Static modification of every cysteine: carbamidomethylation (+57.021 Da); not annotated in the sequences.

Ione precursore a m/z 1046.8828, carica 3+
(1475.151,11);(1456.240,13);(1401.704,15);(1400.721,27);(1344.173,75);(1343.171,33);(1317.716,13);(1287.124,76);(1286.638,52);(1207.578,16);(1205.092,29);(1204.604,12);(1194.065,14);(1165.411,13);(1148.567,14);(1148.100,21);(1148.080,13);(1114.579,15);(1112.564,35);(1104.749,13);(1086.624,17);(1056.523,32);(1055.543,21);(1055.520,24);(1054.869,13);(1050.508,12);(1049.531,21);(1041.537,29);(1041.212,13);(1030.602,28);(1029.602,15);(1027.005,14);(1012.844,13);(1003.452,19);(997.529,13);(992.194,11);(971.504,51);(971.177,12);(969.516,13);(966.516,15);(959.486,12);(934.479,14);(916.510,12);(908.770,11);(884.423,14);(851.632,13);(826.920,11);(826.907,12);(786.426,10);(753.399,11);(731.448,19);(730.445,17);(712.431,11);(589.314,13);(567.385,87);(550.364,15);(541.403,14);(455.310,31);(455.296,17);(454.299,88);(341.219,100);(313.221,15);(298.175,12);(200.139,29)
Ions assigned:
200.14,a2
313.22,a3
341.22,b3
454.30,b4
550.36,b5-NH3
567.39,b5
712.43,b6-H2O
730.45,b6
826.92,y14++
884.42,y15++
916.51,b8
1027.01,y18++
1029.60,b9
1041.21,parent-NH3+++
1055.52,y19++
1086.62,b10
1205.09,y22++
1286.64,y23++
1343.17,y24++
1456.24,y26++
Putative peptide: NLLILYDAIGTLADSVGHHLNKPEYIQM
Confidence: good, 90%
Elemental formula: C142H224N36O42S; Calculated monoisotopic mass: 3137.6220 Da; Precursor mass error: +1.5 ppm; Explained intensity: 41%; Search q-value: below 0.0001; Measured neutral mass: 3137.627 Da; Peptide ends: one end was not made by the enzyme

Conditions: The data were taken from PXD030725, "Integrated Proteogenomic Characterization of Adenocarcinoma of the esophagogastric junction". Sample organism: Homo sapiens. Conditions of this sample: material: esophagogastric junction tissue. Enzyme: trypsin. Measured on autoflex.